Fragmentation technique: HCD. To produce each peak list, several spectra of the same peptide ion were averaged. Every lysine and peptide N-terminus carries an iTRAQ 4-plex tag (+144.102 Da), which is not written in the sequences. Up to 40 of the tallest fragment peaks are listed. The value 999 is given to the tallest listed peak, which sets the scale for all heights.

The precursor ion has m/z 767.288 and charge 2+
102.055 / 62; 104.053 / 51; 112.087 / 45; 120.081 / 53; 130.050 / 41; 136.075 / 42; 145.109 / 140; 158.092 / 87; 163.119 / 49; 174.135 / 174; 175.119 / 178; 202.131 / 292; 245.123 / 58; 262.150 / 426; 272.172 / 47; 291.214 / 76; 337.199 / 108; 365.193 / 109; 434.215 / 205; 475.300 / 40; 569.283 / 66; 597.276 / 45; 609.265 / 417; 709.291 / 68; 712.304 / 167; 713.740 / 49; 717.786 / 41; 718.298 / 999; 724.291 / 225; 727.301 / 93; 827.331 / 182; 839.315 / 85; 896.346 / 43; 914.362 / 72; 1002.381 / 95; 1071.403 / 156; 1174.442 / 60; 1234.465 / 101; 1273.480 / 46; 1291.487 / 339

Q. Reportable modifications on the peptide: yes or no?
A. Yes. Modification entry: phosphorylation on S3.

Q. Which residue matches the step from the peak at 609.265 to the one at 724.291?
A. The spacing comes out at 115.026. That corresponds to aspartate (D), residue mass 115.027.

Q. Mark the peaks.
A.
| m/z | ion |
|---|---|
| 102.06 | imm. E |
| 104.05 | imm. M |
| 112.09 | imm. R-NH3 |
| 136.08 | imm. Y |
| 145.11 | intact tag |
| 158.09 | y1-NH3+ |
| 174.14 | a1+ |
| 175.12 | y1+ |
| 202.13 | b1+ |
| 245.12 | y2-NH3+ |
| 262.15 | y2+ |
| 337.20 | a2+ |
| 365.19 | b2+ |
| 434.22 | b3-H3PO4+ |
| 597.28 | b4-H3PO4+ |
| 609.27 | y5+ |
| 712.30 | b5-H3PO4+ |
| 718.30 | p-H3PO4++ |
| 724.29 | y6+ |
| 827.33 | b6-H3PO4+ |
| 839.32 | y7+ |
| 914.36 | b7-H3PO4+ |
| 1002.38 | y8+ |
| 1071.40 | y9-H3PO4+ |
| 1174.44 | b9-H3PO4+ |
| 1234.47 | y10-H3PO4+ |

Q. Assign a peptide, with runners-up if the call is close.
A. GYS[+79.9663]YDDSMESR (very strong, 99%)

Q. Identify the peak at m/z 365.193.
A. m/z 365.193 is identified as b2+, representing the first 2 residues (GY), charge 1+.